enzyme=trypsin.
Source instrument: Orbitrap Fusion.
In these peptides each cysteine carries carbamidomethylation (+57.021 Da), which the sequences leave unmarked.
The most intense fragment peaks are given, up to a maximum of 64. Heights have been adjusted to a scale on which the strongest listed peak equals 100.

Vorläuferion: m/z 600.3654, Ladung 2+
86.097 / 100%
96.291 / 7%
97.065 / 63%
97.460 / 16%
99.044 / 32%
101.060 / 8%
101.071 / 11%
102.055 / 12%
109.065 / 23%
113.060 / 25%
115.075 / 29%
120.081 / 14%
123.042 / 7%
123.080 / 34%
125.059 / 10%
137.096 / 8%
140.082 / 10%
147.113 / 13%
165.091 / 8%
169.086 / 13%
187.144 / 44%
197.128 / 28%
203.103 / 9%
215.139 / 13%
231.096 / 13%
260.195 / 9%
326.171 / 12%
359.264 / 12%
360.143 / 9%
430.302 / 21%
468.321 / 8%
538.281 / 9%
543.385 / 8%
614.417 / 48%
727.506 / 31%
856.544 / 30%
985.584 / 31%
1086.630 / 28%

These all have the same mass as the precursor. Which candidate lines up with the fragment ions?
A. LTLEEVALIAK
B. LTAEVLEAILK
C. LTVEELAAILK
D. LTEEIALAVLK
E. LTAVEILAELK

Chosen: D (LTEEIALAVLK).

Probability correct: 99%
Peak assignments: 86.097 = immonium L/I; 614.417 = y6; 187.144 = a2; 985.584 = y9; 727.506 = y7; 856.544 = y8; 1086.630 = y10; 197.128 = b2-H2O; 430.302 = y4; 147.113 = y1; 215.139 = b2; 231.096 = TE internal; 359.264 = y3; 102.055 = immonium E; 326.171 = b3-H2O; 260.195 = y2; 203.103 = TE-CO internal; 543.385 = y5